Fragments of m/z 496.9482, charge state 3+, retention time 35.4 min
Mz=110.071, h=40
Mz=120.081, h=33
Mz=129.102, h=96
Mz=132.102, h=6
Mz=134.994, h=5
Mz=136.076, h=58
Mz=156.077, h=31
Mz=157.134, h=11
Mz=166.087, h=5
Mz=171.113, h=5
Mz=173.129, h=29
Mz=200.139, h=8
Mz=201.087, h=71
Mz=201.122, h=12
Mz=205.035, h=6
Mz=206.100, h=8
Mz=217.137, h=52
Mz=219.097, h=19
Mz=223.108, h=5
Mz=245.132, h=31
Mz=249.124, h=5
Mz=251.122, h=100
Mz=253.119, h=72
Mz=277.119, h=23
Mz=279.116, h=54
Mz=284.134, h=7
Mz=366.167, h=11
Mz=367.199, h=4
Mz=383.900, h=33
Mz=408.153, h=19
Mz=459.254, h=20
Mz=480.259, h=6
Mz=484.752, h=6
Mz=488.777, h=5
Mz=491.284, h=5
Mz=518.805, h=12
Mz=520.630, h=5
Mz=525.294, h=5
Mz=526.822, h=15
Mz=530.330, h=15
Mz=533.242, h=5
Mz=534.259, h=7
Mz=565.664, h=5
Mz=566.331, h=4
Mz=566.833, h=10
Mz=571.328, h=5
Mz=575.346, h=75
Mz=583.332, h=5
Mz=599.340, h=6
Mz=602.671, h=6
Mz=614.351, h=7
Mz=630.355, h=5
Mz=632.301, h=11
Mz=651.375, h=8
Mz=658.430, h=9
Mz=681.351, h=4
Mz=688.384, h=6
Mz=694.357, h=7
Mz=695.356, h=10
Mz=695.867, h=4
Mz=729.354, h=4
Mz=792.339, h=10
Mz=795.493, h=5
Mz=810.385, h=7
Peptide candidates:
- (pyro)-QDLPTRHKIREL [0.99]
Calculated monoisotopic mass: 1487.8209 Da
Bonds covered: 6 of 11
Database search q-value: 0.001
Fragment ions: 132.10 is y1; 530.33 is y4; 658.43 is y5; 795.49 is y6; 526.82 is y8++; 575.35 is y9++; 383.90 is y9+++; 694.36 is b6; 480.26 is b8++; 566.33 is y9-H2O++; 566.83 is y9-NH3++; 110.07 is immonium H

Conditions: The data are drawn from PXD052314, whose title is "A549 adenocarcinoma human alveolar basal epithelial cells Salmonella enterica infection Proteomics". The study's record names Escherichia coli and Homo sapiens. The sample: strain: A549; material: cells. No protease digestion was performed before the peptides were measured. Acquired on Orbitrap Exploris 480 with HCD.